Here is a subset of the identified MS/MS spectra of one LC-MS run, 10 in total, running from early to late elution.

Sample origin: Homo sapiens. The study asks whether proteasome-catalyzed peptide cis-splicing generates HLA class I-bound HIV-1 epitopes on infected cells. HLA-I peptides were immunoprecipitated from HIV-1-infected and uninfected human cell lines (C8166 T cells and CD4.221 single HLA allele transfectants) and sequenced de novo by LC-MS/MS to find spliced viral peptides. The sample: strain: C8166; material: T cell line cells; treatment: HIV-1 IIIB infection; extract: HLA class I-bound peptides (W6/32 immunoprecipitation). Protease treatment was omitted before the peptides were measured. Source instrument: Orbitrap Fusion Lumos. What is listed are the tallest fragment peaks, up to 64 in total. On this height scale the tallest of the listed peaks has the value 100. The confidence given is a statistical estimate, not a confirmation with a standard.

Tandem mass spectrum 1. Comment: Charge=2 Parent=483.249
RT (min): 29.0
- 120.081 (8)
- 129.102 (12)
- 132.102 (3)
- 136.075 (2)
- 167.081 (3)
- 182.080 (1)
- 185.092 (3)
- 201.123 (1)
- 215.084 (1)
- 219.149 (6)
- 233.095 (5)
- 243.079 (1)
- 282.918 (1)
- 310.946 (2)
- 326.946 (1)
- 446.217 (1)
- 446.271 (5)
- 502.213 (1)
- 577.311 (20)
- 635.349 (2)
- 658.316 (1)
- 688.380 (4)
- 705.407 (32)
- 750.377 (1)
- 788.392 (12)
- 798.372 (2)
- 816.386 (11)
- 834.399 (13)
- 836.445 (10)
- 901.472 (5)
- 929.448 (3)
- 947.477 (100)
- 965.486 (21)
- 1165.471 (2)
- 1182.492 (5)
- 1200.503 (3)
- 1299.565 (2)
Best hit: EMKMRSAL
Probability correct: 99%
Mods: none
Theoretical neutral mass: 964.4834 Da
Peak assignments:
- 120.081 (8) = ?
- 129.102 (12) = ?
- 132.102 (3) = y1
- 136.075 (2) = ?
- 167.081 (3) = ?
- 182.080 (1) = ?
- 185.092 (3) = ?
- 201.123 (1) = ?
- 215.084 (1) = ?
- 219.149 (6) = ?
- 233.095 (5) = a2
- 243.079 (1) = b2-H2O
- 282.918 (1) = ?
- 310.946 (2) = ?
- 326.946 (1) = ?
- 446.217 (1) = internal MRSA
- 446.271 (5) = y4
- 502.213 (1) = b4-H2O
- 577.311 (20) = y5
- 635.349 (2) = ?
- 658.316 (1) = b5-H2O
- 688.380 (4) = y6-NH3
- 705.407 (32) = y6
- 750.377 (1) = ?
- 788.392 (12) = ?
- 798.372 (2) = ?
- 816.386 (11) = b7-H2O
- 834.399 (13) = b7
- 836.445 (10) = y7
- 901.472 (5) = ?
- 929.448 (3) = ?
- 947.477 (100) = ?
- 965.486 (21) = parent
- 1165.471 (2) = ?
- 1182.492 (5) = ?
- 1200.503 (3) = ?
- 1299.565 (2) = ?

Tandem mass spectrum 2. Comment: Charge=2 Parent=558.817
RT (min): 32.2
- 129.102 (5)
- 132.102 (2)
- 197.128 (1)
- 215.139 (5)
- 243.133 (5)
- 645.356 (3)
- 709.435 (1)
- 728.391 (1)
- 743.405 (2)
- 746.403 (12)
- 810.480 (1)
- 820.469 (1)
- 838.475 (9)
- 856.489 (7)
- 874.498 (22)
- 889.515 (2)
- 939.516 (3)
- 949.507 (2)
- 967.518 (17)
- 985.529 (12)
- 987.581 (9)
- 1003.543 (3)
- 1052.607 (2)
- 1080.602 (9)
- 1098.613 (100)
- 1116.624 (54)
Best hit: ELKTRVEEL
Probability correct: 99%
Mods: none
Theoretical neutral mass: 1115.6186 Da
Peak assignments:
- 129.102 (5) = ?
- 132.102 (2) = y1
- 197.128 (1) = ?
- 215.139 (5) = a2
- 243.133 (5) = b2
- 645.356 (3) = y5
- 709.435 (1) = b6-H2O
- 728.391 (1) = y6-H2O
- 743.405 (2) = ?
- 746.403 (12) = y6
- 810.480 (1) = ?
- 820.469 (1) = ?
- 838.475 (9) = b7-H2O
- 856.489 (7) = b7
- 874.498 (22) = y7
- 889.515 (2) = ?
- 939.516 (3) = ?
- 949.507 (2) = ?
- 967.518 (17) = b8-H2O
- 985.529 (12) = b8
- 987.581 (9) = y8
- 1003.543 (3) = ?
- 1052.607 (2) = ?
- 1080.602 (9) = ?
- 1098.613 (100) = ?
- 1116.624 (54) = parent

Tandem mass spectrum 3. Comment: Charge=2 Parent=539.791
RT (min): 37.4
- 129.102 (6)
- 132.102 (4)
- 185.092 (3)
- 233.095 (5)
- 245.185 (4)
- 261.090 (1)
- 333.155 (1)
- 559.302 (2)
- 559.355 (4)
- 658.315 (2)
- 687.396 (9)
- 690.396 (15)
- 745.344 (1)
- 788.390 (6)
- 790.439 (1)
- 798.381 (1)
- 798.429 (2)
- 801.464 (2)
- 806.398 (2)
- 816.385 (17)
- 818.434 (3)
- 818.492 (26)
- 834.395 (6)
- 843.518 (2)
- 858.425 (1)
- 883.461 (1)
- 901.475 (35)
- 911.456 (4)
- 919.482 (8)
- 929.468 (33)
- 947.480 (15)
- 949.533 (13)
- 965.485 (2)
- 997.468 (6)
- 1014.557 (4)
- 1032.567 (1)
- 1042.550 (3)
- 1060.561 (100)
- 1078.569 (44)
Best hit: EMKMRSALL
Probability correct: 99%
Mods: none
Theoretical neutral mass: 1077.5675 Da
Peak assignments:
- 129.102 (6) = ?
- 132.102 (4) = y1
- 185.092 (3) = ?
- 233.095 (5) = a2
- 245.185 (4) = y2
- 261.090 (1) = b2
- 333.155 (1) = ?
- 559.302 (2) = ?
- 559.355 (4) = y5
- 658.315 (2) = b5-H2O
- 687.396 (9) = ?
- 690.396 (15) = y6
- 745.344 (1) = b6-H2O
- 788.390 (6) = ?
- 790.439 (1) = ?
- 798.381 (1) = ?
- 798.429 (2) = ?
- 801.464 (2) = y7-NH3
- 806.398 (2) = a7
- 816.385 (17) = b7-H2O
- 818.434 (3) = ?
- 818.492 (26) = y7
- 834.395 (6) = b7
- 843.518 (2) = ?
- 858.425 (1) = ?
- 883.461 (1) = ?
- 901.475 (35) = ?
- 911.456 (4) = ?
- 919.482 (8) = a8
- 929.468 (33) = b8-H2O
- 947.480 (15) = b8
- 949.533 (13) = y8
- 965.485 (2) = ?
- 997.468 (6) = ?
- 1014.557 (4) = ?
- 1032.567 (1) = ?
- 1042.550 (3) = ?
- 1060.561 (100) = ?
- 1078.569 (44) = parent

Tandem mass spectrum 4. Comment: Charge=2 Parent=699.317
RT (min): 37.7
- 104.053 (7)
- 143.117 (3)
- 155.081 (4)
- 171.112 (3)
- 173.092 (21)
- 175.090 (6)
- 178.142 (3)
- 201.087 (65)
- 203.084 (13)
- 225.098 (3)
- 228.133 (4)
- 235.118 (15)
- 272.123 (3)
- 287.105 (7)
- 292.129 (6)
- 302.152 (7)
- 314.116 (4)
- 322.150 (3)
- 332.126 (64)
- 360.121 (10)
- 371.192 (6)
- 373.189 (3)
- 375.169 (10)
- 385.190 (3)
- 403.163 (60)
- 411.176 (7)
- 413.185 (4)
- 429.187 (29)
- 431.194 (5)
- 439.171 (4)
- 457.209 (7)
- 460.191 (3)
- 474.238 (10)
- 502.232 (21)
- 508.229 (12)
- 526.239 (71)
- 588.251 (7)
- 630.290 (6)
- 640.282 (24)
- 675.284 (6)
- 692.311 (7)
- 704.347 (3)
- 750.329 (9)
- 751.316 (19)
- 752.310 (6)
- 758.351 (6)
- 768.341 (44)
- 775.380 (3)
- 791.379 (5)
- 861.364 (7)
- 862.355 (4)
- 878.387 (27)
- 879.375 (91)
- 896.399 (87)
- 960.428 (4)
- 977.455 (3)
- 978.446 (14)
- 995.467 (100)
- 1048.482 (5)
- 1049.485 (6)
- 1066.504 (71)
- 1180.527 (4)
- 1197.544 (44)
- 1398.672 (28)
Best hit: AEMAVQQNPHSW
Probability correct: 99%
Mods: none
Theoretical neutral mass: 1396.6194 Da
Peak assignments:
- 104.053 (7) = imm M
- 143.117 (3) = internal AV-CO
- 155.081 (4) = ?
- 171.112 (3) = internal AV
- 173.092 (21) = a2
- 175.090 (6) = internal MA-CO
- 178.142 (3) = ?
- 201.087 (65) = b2
- 203.084 (13) = internal MA
- 225.098 (3) = internal HS
- 228.133 (4) = internal VQ
- 235.118 (15) = internal PH
- 272.123 (3) = ?
- 287.105 (7) = ?
- 292.129 (6) = y2
- 302.152 (7) = internal MAV
- 314.116 (4) = b3-H2O
- 322.150 (3) = internal PHS
- 332.126 (64) = b3
- 360.121 (10) = ?
- 371.192 (6) = ?
- 373.189 (3) = ?
- 375.169 (10) = a4
- 385.190 (3) = ?
- 403.163 (60) = b4
- 411.176 (7) = y3-H2O
- 413.185 (4) = ?
- 429.187 (29) = y3
- 431.194 (5) = internal EMAV
- 439.171 (4) = ?
- 457.209 (7) = ?
- 460.191 (3) = ?
- 474.238 (10) = a5
- 502.232 (21) = b5
- 508.229 (12) = y4-H2O
- 526.239 (71) = y4
- 588.251 (7) = ?
- 630.290 (6) = b6
- 640.282 (24) = y5
- 675.284 (6) = ?
- 692.311 (7) = ?
- 704.347 (3) = ?
- 750.329 (9) = y6-H2O
- 751.316 (19) = y6-NH3
- 752.310 (6) = ?
- 758.351 (6) = b7
- 768.341 (44) = y6
- 775.380 (3) = ?
- 791.379 (5) = ?
- 861.364 (7) = ?
- 862.355 (4) = ?
- 878.387 (27) = y7-H2O
- 879.375 (91) = y7-NH3
- 896.399 (87) = y7
- 960.428 (4) = ?
- 977.455 (3) = y8-H2O
- 978.446 (14) = y8-NH3
- 995.467 (100) = y8
- 1048.482 (5) = ?
- 1049.485 (6) = y9-NH3
- 1066.504 (71) = y9
- 1180.527 (4) = y10-NH3
- 1197.544 (44) = y10
- 1398.672 (28) = ?

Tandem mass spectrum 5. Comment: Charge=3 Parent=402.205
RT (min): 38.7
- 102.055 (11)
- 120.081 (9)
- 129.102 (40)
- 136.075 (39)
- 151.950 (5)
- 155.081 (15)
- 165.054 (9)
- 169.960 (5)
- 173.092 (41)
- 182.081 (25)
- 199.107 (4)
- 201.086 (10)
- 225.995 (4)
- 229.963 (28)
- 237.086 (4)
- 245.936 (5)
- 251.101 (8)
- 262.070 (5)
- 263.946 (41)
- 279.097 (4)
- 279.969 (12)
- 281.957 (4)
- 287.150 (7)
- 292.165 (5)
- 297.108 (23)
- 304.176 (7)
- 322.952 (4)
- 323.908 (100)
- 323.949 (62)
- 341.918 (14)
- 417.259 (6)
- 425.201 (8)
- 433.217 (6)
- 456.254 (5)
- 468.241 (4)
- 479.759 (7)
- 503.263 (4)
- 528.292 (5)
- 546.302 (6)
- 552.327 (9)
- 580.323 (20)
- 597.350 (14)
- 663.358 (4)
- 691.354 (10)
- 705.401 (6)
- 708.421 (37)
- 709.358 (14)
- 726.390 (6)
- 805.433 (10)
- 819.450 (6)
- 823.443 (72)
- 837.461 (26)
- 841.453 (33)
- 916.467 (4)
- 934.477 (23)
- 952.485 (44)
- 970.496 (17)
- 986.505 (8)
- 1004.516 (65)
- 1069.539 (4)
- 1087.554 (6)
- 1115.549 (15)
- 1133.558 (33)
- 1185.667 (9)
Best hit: AEFRIYKDY
Probability correct: 99%
Mods: none
Theoretical neutral mass: 1203.5924 Da
Peak assignments:
- 102.055 (11) = imm E
- 120.081 (9) = imm F
- 129.102 (40) = ?
- 136.075 (39) = imm Y
- 151.950 (5) = ?
- 155.081 (15) = ?
- 165.054 (9) = ?
- 169.960 (5) = ?
- 173.092 (41) = a2
- 182.081 (25) = y1
- 199.107 (4) = ?
- 201.086 (10) = b2
- 225.995 (4) = ?
- 229.963 (28) = ?
- 237.086 (4) = ?
- 245.936 (5) = ?
- 251.101 (8) = ?
- 262.070 (5) = ?
- 263.946 (41) = ?
- 279.097 (4) = y2-H2O
- 279.969 (12) = ?
- 281.957 (4) = ?
- 287.150 (7) = ?
- 292.165 (5) = ?
- 297.108 (23) = y2
- 304.176 (7) = ?
- 322.952 (4) = ?
- 323.908 (100) = ?
- 323.949 (62) = ?
- 341.918 (14) = ?
- 417.259 (6) = internal FRI
- 425.201 (8) = y3
- 433.217 (6) = internal EFR
- 456.254 (5) = ?
- 468.241 (4) = ?
- 479.759 (7) = ?
- 503.263 (4) = b8-H2O(2+)
- 528.292 (5) = ?
- 546.302 (6) = internal EFRI
- 552.327 (9) = ?
- 580.323 (20) = internal FRIY
- 597.350 (14) = ?
- 663.358 (4) = ?
- 691.354 (10) = ?
- 705.401 (6) = ?
- 708.421 (37) = ?
- 709.358 (14) = ?
- 726.390 (6) = ?
- 805.433 (10) = ?
- 819.450 (6) = ?
- 823.443 (72) = ?
- 837.461 (26) = ?
- 841.453 (33) = ?
- 916.467 (4) = ?
- 934.477 (23) = ?
- 952.485 (44) = ?
- 970.496 (17) = ?
- 986.505 (8) = y7-H2O
- 1004.516 (65) = y7
- 1069.539 (4) = ?
- 1087.554 (6) = ?
- 1115.549 (15) = y8-H2O
- 1133.558 (33) = y8
- 1185.667 (9) = ?

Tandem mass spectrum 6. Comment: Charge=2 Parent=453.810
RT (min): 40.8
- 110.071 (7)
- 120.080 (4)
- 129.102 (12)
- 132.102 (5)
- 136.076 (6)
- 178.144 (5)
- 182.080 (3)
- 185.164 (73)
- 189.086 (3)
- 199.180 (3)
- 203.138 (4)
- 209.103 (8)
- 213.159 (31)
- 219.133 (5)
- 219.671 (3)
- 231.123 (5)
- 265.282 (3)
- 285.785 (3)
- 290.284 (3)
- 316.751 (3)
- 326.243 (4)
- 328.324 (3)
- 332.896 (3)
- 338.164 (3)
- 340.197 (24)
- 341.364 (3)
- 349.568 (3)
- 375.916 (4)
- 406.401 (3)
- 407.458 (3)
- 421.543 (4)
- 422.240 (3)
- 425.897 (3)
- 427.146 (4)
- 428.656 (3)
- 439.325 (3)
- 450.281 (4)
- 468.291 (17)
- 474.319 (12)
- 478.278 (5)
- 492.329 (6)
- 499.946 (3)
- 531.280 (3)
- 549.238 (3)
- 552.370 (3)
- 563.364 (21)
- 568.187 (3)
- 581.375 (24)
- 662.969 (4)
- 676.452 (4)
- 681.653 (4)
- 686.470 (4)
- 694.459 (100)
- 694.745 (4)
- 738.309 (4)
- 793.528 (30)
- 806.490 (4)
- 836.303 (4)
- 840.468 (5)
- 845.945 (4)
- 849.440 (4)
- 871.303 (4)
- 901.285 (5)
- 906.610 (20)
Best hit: LVLLKHAL
Probability correct: 99%
Mods: none
Theoretical neutral mass: 905.6062 Da
Peak assignments:
- 110.071 (7) = imm H
- 120.080 (4) = ?
- 129.102 (12) = ?
- 132.102 (5) = y1
- 136.076 (6) = ?
- 178.144 (5) = ?
- 182.080 (3) = ?
- 185.164 (73) = a2
- 189.086 (3) = ?
- 199.180 (3) = ?
- 203.138 (4) = y2
- 209.103 (8) = internal HA
- 213.159 (31) = b2
- 219.133 (5) = ?
- 219.671 (3) = ?
- 231.123 (5) = ?
- 265.282 (3) = ?
- 285.785 (3) = ?
- 290.284 (3) = ?
- 316.751 (3) = ?
- 326.243 (4) = b3
- 328.324 (3) = ?
- 332.896 (3) = ?
- 338.164 (3) = ?
- 340.197 (24) = y3
- 341.364 (3) = ?
- 349.568 (3) = ?
- 375.916 (4) = ?
- 406.401 (3) = ?
- 407.458 (3) = ?
- 421.543 (4) = ?
- 422.240 (3) = ?
- 425.897 (3) = ?
- 427.146 (4) = ?
- 428.656 (3) = ?
- 439.325 (3) = b4
- 450.281 (4) = y4-H2O
- 468.291 (17) = y4
- 474.319 (12) = ?
- 478.278 (5) = ?
- 492.329 (6) = internal LLKH
- 499.946 (3) = ?
- 531.280 (3) = ?
- 549.238 (3) = ?
- 552.370 (3) = ?
- 563.364 (21) = ?
- 568.187 (3) = ?
- 581.375 (24) = y5
- 662.969 (4) = ?
- 676.452 (4) = ?
- 681.653 (4) = ?
- 686.470 (4) = b6-H2O
- 694.459 (100) = y6
- 694.745 (4) = ?
- 738.309 (4) = ?
- 793.528 (30) = y7
- 806.490 (4) = ?
- 836.303 (4) = ?
- 840.468 (5) = ?
- 845.945 (4) = ?
- 849.440 (4) = ?
- 871.303 (4) = ?
- 901.285 (5) = ?
- 906.610 (20) = parent

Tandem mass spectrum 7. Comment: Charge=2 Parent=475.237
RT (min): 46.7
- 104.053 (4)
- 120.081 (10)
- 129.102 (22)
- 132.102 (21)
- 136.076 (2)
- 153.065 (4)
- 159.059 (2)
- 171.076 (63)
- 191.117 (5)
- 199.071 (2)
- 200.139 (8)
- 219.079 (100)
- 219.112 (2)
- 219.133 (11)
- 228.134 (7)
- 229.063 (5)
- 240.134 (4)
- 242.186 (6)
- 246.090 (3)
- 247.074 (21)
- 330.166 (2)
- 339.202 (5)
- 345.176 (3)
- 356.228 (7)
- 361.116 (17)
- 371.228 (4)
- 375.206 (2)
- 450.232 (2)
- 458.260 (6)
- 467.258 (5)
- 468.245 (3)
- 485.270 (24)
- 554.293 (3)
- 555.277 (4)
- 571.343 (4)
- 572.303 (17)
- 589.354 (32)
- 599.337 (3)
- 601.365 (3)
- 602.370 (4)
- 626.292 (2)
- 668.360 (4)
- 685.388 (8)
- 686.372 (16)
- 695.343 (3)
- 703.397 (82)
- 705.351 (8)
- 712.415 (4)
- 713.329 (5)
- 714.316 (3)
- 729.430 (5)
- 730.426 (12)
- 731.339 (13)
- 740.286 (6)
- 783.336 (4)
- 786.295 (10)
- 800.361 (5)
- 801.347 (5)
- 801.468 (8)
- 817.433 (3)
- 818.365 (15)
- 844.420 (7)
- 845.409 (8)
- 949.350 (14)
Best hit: DMNLKESL
Probability correct: 95%
Mods: none
Theoretical neutral mass: 948.4586 Da
Peak assignments:
- 104.053 (4) = imm M
- 120.081 (10) = ?
- 129.102 (22) = ?
- 132.102 (21) = y1
- 136.076 (2) = ?
- 153.065 (4) = ?
- 159.059 (2) = ?
- 171.076 (63) = ?
- 191.117 (5) = ?
- 199.071 (2) = ?
- 200.139 (8) = internal NL-CO
- 219.079 (100) = a2
- 219.112 (2) = ?
- 219.133 (11) = y2
- 228.134 (7) = internal NL
- 229.063 (5) = b2-H2O
- 240.134 (4) = ?
- 242.186 (6) = internal LK
- 246.090 (3) = internal MN
- 247.074 (21) = b2
- 330.166 (2) = y3-H2O
- 339.202 (5) = ?
- 345.176 (3) = internal KES
- 356.228 (7) = internal NLK
- 361.116 (17) = b3
- 371.228 (4) = internal LKE
- 375.206 (2) = ?
- 450.232 (2) = ?
- 458.260 (6) = y4-H2O
- 467.258 (5) = ?
- 468.245 (3) = ?
- 485.270 (24) = internal NLKE
- 554.293 (3) = ?
- 555.277 (4) = ?
- 571.343 (4) = y5-H2O
- 572.303 (17) = ?
- 589.354 (32) = y5
- 599.337 (3) = ?
- 601.365 (3) = ?
- 602.370 (4) = ?
- 626.292 (2) = ?
- 668.360 (4) = ?
- 685.388 (8) = y6-H2O
- 686.372 (16) = y6-NH3
- 695.343 (3) = ?
- 703.397 (82) = y6
- 705.351 (8) = ?
- 712.415 (4) = ?
- 713.329 (5) = b6-H2O
- 714.316 (3) = b6-NH3
- 729.430 (5) = ?
- 730.426 (12) = ?
- 731.339 (13) = b6
- 740.286 (6) = ?
- 783.336 (4) = ?
- 786.295 (10) = ?
- 800.361 (5) = b7-H2O
- 801.347 (5) = b7-NH3
- 801.468 (8) = ?
- 817.433 (3) = ?
- 818.365 (15) = b7
- 844.420 (7) = ?
- 845.409 (8) = ?
- 949.350 (14) = ?

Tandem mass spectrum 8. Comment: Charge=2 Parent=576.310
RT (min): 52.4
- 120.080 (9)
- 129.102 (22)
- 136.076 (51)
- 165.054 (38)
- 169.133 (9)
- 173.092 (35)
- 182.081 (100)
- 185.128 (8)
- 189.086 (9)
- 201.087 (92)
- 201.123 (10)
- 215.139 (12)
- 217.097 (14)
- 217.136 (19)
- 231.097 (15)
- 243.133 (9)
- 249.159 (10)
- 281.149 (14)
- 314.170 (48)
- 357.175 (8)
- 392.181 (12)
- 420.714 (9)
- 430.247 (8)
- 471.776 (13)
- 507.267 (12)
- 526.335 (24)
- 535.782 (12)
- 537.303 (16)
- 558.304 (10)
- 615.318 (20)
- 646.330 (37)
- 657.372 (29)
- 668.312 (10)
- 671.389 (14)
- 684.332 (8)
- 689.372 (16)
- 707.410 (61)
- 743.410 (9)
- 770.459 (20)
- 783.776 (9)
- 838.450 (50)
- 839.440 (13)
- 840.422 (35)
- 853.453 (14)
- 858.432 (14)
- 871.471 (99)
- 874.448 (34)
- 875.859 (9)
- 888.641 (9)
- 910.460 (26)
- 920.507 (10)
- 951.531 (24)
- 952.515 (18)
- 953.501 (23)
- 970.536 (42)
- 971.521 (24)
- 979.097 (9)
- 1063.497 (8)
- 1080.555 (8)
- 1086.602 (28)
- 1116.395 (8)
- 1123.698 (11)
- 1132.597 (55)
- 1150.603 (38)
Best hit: AELMGLKQVY
Probability correct: 99%
Mods: none
Theoretical neutral mass: 1150.6056 Da
Peak assignments:
- 120.080 (9) = ?
- 129.102 (22) = ?
- 136.076 (51) = imm Y
- 165.054 (38) = ?
- 169.133 (9) = ?
- 173.092 (35) = a2
- 182.081 (100) = y1
- 185.128 (8) = ?
- 189.086 (9) = ?
- 201.087 (92) = b2
- 201.123 (10) = ?
- 215.139 (12) = internal EL-CO
- 217.097 (14) = ?
- 217.136 (19) = ?
- 231.097 (15) = ?
- 243.133 (9) = internal EL
- 249.159 (10) = ?
- 281.149 (14) = y2
- 314.170 (48) = b3
- 357.175 (8) = ?
- 392.181 (12) = y3-NH3
- 420.714 (9) = ?
- 430.247 (8) = internal MGLK
- 471.776 (13) = ?
- 507.267 (12) = ?
- 526.335 (24) = ?
- 535.782 (12) = ?
- 537.303 (16) = y4
- 558.304 (10) = ?
- 615.318 (20) = b6
- 646.330 (37) = ?
- 657.372 (29) = ?
- 668.312 (10) = ?
- 671.389 (14) = ?
- 684.332 (8) = ?
- 689.372 (16) = ?
- 707.410 (61) = y6
- 743.410 (9) = b7
- 770.459 (20) = ?
- 783.776 (9) = ?
- 838.450 (50) = y7
- 839.440 (13) = ?
- 840.422 (35) = ?
- 853.453 (14) = b8-H2O
- 858.432 (14) = ?
- 871.471 (99) = b8
- 874.448 (34) = ?
- 875.859 (9) = ?
- 888.641 (9) = ?
- 910.460 (26) = ?
- 920.507 (10) = ?
- 951.531 (24) = y8
- 952.515 (18) = ?
- 953.501 (23) = b9-NH3
- 970.536 (42) = b9
- 971.521 (24) = ?
- 979.097 (9) = ?
- 1063.497 (8) = ?
- 1080.555 (8) = ?
- 1086.602 (28) = ?
- 1116.395 (8) = ?
- 1123.698 (11) = ?
- 1132.597 (55) = ?
- 1150.603 (38) = ?

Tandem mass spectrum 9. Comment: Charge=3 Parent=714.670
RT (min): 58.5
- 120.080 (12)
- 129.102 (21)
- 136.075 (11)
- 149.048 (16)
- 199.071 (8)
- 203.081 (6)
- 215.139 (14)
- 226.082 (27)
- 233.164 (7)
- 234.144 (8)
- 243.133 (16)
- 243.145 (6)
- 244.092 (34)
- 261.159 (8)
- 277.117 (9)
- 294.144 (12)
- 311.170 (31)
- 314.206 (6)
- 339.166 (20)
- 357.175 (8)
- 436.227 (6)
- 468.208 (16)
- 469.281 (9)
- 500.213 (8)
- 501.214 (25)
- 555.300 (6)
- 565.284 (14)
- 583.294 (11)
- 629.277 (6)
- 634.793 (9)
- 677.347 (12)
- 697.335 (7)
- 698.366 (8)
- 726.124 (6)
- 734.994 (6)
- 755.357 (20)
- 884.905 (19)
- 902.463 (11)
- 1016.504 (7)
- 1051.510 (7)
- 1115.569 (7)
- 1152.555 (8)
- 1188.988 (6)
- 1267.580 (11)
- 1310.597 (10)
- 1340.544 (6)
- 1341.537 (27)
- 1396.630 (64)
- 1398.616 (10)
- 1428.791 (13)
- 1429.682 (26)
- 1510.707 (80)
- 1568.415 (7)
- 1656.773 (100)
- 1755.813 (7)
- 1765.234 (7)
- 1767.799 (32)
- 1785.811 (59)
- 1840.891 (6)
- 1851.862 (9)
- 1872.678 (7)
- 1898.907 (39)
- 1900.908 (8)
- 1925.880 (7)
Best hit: ENIEFLEDTDMKSLENKS
Probability correct: 99%
Mods: none
Theoretical neutral mass: 2140.9834 Da
Peak assignments:
- 120.080 (12) = imm F
- 129.102 (21) = ?
- 136.075 (11) = ?
- 149.048 (16) = ?
- 199.071 (8) = ?
- 203.081 (6) = ?
- 215.139 (14) = internal IE-CO
- 226.082 (27) = b2-H2O
- 233.164 (7) = internal FL-CO
- 234.144 (8) = y2
- 243.133 (16) = internal IE
- 243.145 (6) = internal NK
- 244.092 (34) = b2
- 261.159 (8) = internal FL
- 277.117 (9) = internal EF
- 294.144 (12) = ?
- 311.170 (31) = ?
- 314.206 (6) = ?
- 339.166 (20) = b3-H2O
- 357.175 (8) = b3
- 436.227 (6) = ?
- 468.208 (16) = b4-H2O
- 469.281 (9) = ?
- 500.213 (8) = ?
- 501.214 (25) = ?
- 555.300 (6) = ?
- 565.284 (14) = ?
- 583.294 (11) = ?
- 629.277 (6) = ?
- 634.793 (9) = ?
- 677.347 (12) = y6
- 697.335 (7) = ?
- 698.366 (8) = ?
- 726.124 (6) = ?
- 734.994 (6) = ?
- 755.357 (20) = y13(2+)
- 884.905 (19) = y15-NH3(2+)
- 902.463 (11) = ?
- 1016.504 (7) = ?
- 1051.510 (7) = y9
- 1115.569 (7) = ?
- 1152.555 (8) = y10
- 1188.988 (6) = ?
- 1267.580 (11) = y11
- 1310.597 (10) = ?
- 1340.544 (6) = ?
- 1341.537 (27) = ?
- 1396.630 (64) = y12
- 1398.616 (10) = ?
- 1428.791 (13) = ?
- 1429.682 (26) = ?
- 1510.707 (80) = ?
- 1568.415 (7) = ?
- 1656.773 (100) = y14
- 1755.813 (7) = ?
- 1765.234 (7) = ?
- 1767.799 (32) = y15-H2O
- 1785.811 (59) = y15
- 1840.891 (6) = ?
- 1851.862 (9) = ?
- 1872.678 (7) = ?
- 1898.907 (39) = y16
- 1900.908 (8) = ?
- 1925.880 (7) = ?

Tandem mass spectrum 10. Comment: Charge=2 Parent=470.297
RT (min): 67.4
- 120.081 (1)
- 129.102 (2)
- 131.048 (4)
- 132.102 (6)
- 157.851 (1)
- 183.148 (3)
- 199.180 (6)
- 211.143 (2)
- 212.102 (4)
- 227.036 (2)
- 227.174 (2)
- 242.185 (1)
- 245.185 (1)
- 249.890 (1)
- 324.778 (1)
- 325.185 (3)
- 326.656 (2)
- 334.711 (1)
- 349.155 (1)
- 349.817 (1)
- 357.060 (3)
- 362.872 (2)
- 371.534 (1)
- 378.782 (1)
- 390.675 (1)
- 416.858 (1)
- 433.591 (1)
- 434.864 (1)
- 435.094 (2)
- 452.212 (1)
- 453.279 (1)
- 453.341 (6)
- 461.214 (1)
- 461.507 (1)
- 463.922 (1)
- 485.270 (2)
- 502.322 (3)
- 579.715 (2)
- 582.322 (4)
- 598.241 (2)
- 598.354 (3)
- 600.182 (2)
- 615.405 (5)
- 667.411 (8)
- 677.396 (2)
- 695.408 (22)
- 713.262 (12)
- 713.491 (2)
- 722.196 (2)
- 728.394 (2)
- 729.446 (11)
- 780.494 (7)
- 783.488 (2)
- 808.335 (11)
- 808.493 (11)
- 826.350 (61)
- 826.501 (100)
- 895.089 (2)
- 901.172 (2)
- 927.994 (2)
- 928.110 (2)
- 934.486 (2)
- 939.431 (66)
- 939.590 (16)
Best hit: LPNLKELL
Probability correct: 99%
Mods: none
Theoretical neutral mass: 938.5801 Da
Peak assignments:
- 120.081 (1) = ?
- 129.102 (2) = ?
- 131.048 (4) = ?
- 132.102 (6) = y1
- 157.851 (1) = ?
- 183.148 (3) = a2
- 199.180 (6) = ?
- 211.143 (2) = b2
- 212.102 (4) = ?
- 227.036 (2) = ?
- 227.174 (2) = y2-H2O
- 242.185 (1) = ?
- 245.185 (1) = y2
- 249.890 (1) = ?
- 324.778 (1) = ?
- 325.185 (3) = b3
- 326.656 (2) = ?
- 334.711 (1) = ?
- 349.155 (1) = ?
- 349.817 (1) = ?
- 357.060 (3) = ?
- 362.872 (2) = ?
- 371.534 (1) = ?
- 378.782 (1) = ?
- 390.675 (1) = ?
- 416.858 (1) = ?
- 433.591 (1) = ?
- 434.864 (1) = ?
- 435.094 (2) = ?
- 452.212 (1) = ?
- 453.279 (1) = internal PNLK
- 453.341 (6) = ?
- 461.214 (1) = ?
- 461.507 (1) = ?
- 463.922 (1) = ?
- 485.270 (2) = internal NLKE
- 502.322 (3) = y4
- 579.715 (2) = ?
- 582.322 (4) = internal PNLKE
- 598.241 (2) = ?
- 598.354 (3) = ?
- 600.182 (2) = ?
- 615.405 (5) = y5
- 667.411 (8) = a6
- 677.396 (2) = b6-H2O
- 695.408 (22) = b6
- 713.262 (12) = ?
- 713.491 (2) = ?
- 722.196 (2) = ?
- 728.394 (2) = ?
- 729.446 (11) = y6
- 780.494 (7) = a7
- 783.488 (2) = ?
- 808.335 (11) = ?
- 808.493 (11) = b7
- 826.350 (61) = ?
- 826.501 (100) = y7
- 895.089 (2) = ?
- 901.172 (2) = ?
- 927.994 (2) = ?
- 928.110 (2) = ?
- 934.486 (2) = ?
- 939.431 (66) = ?
- 939.590 (16) = parent